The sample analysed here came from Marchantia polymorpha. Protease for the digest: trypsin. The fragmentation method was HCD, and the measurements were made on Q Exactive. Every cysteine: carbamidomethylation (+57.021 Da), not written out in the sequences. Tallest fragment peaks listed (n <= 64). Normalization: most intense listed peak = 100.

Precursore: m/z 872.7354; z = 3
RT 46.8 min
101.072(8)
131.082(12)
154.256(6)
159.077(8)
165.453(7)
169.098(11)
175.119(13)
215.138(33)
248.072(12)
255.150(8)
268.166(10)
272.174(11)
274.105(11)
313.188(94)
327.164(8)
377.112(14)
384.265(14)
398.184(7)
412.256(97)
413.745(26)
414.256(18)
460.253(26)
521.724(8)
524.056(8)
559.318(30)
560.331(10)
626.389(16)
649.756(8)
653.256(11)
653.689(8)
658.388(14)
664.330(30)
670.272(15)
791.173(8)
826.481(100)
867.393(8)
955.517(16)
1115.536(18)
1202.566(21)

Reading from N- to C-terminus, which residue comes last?
R = arginine.

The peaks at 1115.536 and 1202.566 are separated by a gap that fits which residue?
The interval measures 87.030 and matches serine (S), residue mass 87.032.

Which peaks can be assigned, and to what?
y1 175.119 | y2 272.174 | y4 460.253 | y5 559.318 | y6 658.388 | y8 826.481 | y8++ 413.745 | y9 955.517 | y10 1115.536 | y11 1202.566 | b2 159.077 | b3 274.105 | b7 670.272 | y2-NH3 255.150 | b7-NH3 653.256 | b9-H2O 867.393 | b13-NH3++ 649.756 | a2 131.082 | int. PA 169.098 | int. SC 248.072 | int. PAV 268.166 | int. SCE 377.112

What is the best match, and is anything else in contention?
SADPNNASKDEEGVSCEPAVVTSPR
Conf.: 0.99